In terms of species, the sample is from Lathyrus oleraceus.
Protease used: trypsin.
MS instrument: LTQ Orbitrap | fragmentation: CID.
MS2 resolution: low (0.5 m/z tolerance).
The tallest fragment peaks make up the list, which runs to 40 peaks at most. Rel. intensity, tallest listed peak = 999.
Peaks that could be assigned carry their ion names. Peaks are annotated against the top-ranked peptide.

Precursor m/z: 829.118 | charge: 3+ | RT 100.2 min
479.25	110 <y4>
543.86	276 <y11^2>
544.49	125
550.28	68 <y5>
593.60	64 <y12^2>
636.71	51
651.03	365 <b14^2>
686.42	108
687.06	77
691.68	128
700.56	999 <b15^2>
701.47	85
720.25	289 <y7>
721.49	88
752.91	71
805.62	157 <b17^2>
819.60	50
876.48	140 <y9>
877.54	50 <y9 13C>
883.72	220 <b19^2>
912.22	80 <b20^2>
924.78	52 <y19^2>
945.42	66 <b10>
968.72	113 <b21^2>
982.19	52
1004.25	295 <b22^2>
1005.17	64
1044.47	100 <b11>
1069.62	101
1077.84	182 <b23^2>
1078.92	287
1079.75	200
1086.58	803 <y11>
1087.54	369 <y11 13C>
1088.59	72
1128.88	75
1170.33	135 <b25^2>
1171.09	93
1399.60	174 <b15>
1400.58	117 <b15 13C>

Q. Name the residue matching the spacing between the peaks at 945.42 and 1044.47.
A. The gap equals 99.05 and corresponds to valine (V), which has a residue mass of 99.07.

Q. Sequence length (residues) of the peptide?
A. Length: 26 residues.

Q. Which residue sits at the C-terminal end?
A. Lysine, i.e. K.

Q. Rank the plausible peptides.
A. VGGFYGGHGIVGAQVPLGVGLAFGQK
Confidence: 99%

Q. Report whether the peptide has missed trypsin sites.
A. Missed cleavages: none.

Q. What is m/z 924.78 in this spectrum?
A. Peak m/z 924.78 -> y19^2: the last 19 residues (HGIVGAQVPLGVGLAFGQK), charge 2+.

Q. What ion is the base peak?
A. Ion b15^2 is the peak at m/z 700.56: the first 15 residues (VGGFYGGHGIVGAQV), charge 2+.